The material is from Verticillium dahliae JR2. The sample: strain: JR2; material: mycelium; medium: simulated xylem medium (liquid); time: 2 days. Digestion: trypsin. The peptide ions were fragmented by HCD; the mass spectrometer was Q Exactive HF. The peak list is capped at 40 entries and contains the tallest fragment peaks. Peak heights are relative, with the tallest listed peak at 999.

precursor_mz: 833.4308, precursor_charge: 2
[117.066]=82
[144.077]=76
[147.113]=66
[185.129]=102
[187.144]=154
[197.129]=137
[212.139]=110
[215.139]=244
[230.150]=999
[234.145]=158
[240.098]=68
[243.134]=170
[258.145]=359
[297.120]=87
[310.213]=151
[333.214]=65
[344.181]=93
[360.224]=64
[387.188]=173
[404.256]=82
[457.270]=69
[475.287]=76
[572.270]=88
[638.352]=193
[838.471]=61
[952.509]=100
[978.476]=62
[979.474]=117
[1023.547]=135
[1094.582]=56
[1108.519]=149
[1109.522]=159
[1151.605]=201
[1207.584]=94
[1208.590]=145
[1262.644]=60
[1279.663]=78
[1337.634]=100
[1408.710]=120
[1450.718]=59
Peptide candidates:
* (cam)-SIEQGAANTVYAAVSK (65%)
* other (35%)
Observed mass: 1664.847 Da
Fragment assignments: a1 117.066, y1 147.113, int IE-28 215.139, a2 230.150, y2 234.145, int IE 243.134, b2 258.145, y3 333.214, b3 387.188, y4 404.256, y5 475.287, b5 572.270, y6 638.352, y8 838.471, y9 952.509, y10 1023.547, y11 1094.582, y12 1151.605, y13-17 1262.644, y13 1279.663, y14 1408.710